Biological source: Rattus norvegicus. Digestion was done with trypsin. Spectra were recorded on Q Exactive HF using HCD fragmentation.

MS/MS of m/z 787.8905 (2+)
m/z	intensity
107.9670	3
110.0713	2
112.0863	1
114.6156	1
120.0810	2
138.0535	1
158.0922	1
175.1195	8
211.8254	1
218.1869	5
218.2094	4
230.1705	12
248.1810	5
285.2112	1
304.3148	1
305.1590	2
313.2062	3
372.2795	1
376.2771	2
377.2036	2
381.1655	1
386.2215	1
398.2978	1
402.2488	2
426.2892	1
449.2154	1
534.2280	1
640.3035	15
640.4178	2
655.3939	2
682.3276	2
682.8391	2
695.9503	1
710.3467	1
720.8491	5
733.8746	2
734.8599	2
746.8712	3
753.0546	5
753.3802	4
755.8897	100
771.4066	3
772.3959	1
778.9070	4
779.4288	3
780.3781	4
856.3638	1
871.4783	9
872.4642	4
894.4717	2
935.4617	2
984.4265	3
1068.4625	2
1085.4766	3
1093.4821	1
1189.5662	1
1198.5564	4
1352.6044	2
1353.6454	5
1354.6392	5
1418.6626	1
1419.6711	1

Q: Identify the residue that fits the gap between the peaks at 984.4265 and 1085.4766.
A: They sit 101.0501 apart, and that matches threonine (T) (residue mass 101.0477).

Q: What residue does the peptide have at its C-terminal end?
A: Arginine (R).

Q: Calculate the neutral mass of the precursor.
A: The calculation (m/z − 1.00728) × 2 returns 1573.766 Da.

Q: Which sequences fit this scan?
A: [TMT6plex]-M[Oxidation]LTQTDSSGSFR
Confidence: near certain, 99%

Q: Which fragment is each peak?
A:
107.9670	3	?
110.0713	2	?
112.0863	1	imm. R-NH3
114.6156	1	?
120.0810	2	imm. F
138.0535	1	?
158.0922	1	y1-NH3+
175.1195	8	y1+
211.8254	1	?
218.1869	5	?
218.2094	4	?
230.1705	12	?
248.1810	5	?
285.2112	1	?
304.3148	1	?
305.1590	2	y2-NH3+
313.2062	3	?
372.2795	1	?
376.2771	2	?
377.2036	2	b1+
381.1655	1	?
386.2215	1	?
398.2978	1	?
402.2488	2	?
426.2892	1	b2-CH4SO+
449.2154	1	y4-NH3+
534.2280	1	y10-H2O++
640.3035	15	y6+
640.4178	2	?
655.3939	2	b4-CH4SO+
682.3276	2	?
682.8391	2	?
695.9503	1	?
710.3467	1	?
720.8491	5	?
733.8746	2	?
734.8599	2	?
746.8712	3	?
753.0546	5	?
753.3802	4	?
755.8897	100	?
771.4066	3	?
772.3959	1	?
778.9070	4	?
779.4288	3	?
780.3781	4	?
856.3638	1	y8+
871.4783	9	?
872.4642	4	?
894.4717	2	?
935.4617	2	b6+
984.4265	3	y9+
1068.4625	2	y10-NH3+
1085.4766	3	y10+
1093.4821	1	?
1189.5662	1	?
1198.5564	4	y11+
1352.6044	2	?
1353.6454	5	?
1354.6392	5	?
1418.6626	1	?
1419.6711	1	?

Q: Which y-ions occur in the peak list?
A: y1, y6, y8, y9, y10 and y11.

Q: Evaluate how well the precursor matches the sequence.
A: Expected m/z 787.8877; deviation +3.5 ppm.